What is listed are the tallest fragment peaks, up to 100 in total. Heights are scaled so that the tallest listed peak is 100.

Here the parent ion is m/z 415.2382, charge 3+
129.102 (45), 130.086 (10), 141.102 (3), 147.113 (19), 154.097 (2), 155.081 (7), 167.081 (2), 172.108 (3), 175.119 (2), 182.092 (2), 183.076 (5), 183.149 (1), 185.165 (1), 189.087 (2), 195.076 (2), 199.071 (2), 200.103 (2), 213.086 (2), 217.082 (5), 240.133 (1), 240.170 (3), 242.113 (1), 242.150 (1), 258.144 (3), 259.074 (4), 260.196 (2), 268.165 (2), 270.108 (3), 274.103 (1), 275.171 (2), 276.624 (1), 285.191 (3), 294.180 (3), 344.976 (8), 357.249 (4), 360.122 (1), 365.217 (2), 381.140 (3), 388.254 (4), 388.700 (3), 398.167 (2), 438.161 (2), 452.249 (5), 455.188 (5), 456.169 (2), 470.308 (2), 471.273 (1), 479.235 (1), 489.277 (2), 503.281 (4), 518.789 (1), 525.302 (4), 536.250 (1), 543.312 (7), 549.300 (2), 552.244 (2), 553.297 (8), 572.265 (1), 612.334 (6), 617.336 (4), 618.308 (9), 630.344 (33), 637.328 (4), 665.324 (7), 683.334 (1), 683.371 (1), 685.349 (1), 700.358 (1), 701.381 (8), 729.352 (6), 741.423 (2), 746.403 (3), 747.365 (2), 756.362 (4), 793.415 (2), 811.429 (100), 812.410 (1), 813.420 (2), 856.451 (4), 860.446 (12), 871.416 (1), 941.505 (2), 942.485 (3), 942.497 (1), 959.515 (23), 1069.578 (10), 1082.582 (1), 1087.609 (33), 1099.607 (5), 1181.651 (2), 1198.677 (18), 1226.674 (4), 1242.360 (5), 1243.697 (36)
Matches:
1. (+57.02)-VKVNKDDIQK, moderate, 65%
2. VK(+57.02)VNKDDIQK, very weak, 20%
Positional isomers that this scan does not fully resolve.
Source protein: Myosin-9 (Myh9, Q8VDD5)
Position in protein: 65-74
Taxon: Mus musculus
Interpreted peaks for the first candidate: 129.102: a1; 130.086: y1-NH3; 147.113: y1; 258.144: y2-NH3; 268.165: b2-NH3; 275.171: y2; 285.191: b2; 388.254: y3; 470.308: int KVNK; 503.281: y4; 549.300: b9++; 618.308: y5; 741.423: b6; 746.403: y6; 856.451: b7; 860.446: y7; 941.505: y8-H2O; 942.485: y8-NH3; 959.515: y8; 1087.609: y9; 1243.697: precursor

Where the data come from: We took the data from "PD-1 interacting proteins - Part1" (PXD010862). Derived from Mus musculus. Conditions of this sample: material: CD4+ effector T cells; extract: Strep-Tactin affinity purification of PD-1 complexes. Digestion enzyme: trypsin. What were the spectra measured on? Orbitrap Fusion Lumos. Fragments with a clear isotope pattern were recalculated as singly charged ions.